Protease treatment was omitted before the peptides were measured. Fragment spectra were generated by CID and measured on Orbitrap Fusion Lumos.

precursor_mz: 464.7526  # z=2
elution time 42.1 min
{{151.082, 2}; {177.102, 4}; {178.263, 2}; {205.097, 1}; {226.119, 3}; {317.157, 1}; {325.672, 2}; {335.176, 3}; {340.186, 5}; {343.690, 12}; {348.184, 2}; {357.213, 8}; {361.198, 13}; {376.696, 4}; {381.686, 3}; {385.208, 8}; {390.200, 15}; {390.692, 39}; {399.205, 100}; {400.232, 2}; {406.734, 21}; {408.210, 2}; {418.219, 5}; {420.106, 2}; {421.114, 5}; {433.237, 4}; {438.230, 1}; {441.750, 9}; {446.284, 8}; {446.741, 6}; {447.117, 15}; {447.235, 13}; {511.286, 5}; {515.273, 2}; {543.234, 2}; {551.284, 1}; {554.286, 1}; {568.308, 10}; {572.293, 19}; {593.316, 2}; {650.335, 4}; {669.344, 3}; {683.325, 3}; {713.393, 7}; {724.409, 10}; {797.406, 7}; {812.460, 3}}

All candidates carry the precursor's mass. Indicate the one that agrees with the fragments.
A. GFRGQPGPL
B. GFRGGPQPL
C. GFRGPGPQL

C. Matches (b and y ions) = 8 for A, 10 for B and 13 for C.

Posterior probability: 99%
Fragment annotation: 177.10 is a2, 205.10 is b2, 226.12 is PQ internal, 335.18 is b7(2+), 340.19 is y3-NH3, 357.21 is y3, 361.20 is b3, 390.20 is b8-H2O(2+), 390.69 is b8-NH3(2+), 399.21 is b8(2+), 418.22 is b4, 511.29 is y5, 515.27 is b5, 551.28 is y6-NH3, 554.29 is b6-H2O, 568.31 is y6, 572.29 is b6, 669.34 is b7, 724.41 is y7, 797.41 is b8